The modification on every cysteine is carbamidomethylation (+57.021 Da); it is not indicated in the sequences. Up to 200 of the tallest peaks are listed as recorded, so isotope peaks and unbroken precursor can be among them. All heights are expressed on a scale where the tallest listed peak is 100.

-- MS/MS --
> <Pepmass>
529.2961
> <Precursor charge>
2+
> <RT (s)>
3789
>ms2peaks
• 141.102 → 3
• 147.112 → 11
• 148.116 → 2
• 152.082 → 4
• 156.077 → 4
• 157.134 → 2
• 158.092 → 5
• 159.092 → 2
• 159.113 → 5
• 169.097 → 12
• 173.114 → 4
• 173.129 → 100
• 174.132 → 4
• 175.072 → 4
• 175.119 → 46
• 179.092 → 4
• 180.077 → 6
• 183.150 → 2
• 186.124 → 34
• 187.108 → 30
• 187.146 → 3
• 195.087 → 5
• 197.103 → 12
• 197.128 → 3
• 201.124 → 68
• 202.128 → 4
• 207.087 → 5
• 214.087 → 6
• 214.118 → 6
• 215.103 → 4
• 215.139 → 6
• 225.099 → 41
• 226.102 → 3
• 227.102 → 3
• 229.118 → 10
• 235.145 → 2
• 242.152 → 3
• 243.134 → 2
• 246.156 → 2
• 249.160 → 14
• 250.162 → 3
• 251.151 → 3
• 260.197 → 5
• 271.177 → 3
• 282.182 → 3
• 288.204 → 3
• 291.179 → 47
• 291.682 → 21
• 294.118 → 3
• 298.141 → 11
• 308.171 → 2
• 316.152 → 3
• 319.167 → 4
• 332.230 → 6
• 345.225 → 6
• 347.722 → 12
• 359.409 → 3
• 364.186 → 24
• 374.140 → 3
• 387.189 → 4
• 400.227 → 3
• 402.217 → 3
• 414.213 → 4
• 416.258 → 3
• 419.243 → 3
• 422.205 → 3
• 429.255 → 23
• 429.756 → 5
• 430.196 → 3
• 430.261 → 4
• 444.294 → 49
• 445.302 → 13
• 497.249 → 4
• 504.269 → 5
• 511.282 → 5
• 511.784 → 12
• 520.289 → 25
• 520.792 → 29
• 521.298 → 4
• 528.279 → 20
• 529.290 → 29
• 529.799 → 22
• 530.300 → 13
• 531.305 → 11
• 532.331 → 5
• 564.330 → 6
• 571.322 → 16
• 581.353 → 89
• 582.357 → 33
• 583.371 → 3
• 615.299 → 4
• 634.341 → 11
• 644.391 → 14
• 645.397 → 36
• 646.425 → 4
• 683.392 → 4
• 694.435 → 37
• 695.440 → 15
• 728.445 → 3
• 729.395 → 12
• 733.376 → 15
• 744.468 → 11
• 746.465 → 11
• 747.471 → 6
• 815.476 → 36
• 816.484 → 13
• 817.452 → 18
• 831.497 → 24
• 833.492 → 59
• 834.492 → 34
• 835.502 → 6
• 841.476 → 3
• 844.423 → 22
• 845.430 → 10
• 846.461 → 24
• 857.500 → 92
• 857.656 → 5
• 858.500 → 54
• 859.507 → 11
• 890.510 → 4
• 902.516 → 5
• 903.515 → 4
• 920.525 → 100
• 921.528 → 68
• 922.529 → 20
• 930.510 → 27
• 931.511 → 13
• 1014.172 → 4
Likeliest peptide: HSSTILMIR
Confidence in the match: 0.99
Lower-ranked matches: none close
Modified residues: none | Formula: C45H80N14O13S | Calculated mass: 1056.5750 Da | Precursor error: +2.5 ppm | Explained intensity: 29% | Bond coverage: 7 of 8 | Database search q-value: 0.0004 | Precursor neutral mass: 1056.578 Da | Order not fixed by the main ion series: T4-I5
Assigned peaks: y1-17 at 158.092, y1 at 175.119, a2 at 197.103, b2-18 at 207.087, b2 at 225.099, b2 iso1 at 226.102, y2-17 at 271.177, y2 at 288.204, b3-18 at 294.118, y3-17 at 402.217, y3 at 419.243, precursor-18^2 at 520.289, precursor-18^2 iso1 at 520.792, precursor-18^2 iso2 at 521.298, y4 at 532.331, y6-18 at 728.445, y6 at 746.465, y6 iso1 at 747.471, y7-18 at 815.476, y7-18 iso1 at 816.484, y7 at 833.492, y7 iso1 at 834.492, y7 iso2 at 835.502, y8-18 at 902.516, y8-18 iso1 at 903.515, y8 at 920.525, y8 iso1 at 921.528, y8 iso2 at 922.529
Likely interfering peptide: TVYIHGLVR, charge 2, m/z 529.31; its peaks: b2 at 201.124, b3 at 364.186, y4 at 444.294, y5 at 581.353, y6 at 694.435, y7 at 857.500

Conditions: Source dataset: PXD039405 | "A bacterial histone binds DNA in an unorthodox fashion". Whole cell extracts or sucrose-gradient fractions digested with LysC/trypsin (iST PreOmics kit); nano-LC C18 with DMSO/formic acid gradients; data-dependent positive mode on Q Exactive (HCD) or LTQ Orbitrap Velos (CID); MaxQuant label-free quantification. Sample details: organism: Bdellovibrio bacteriovorus; material: cells; extract: whole cell extract; method: Q Exactive, HCD, 120 min gradient. Protease for the digest: trypsin. Fragmentation technique: HCD.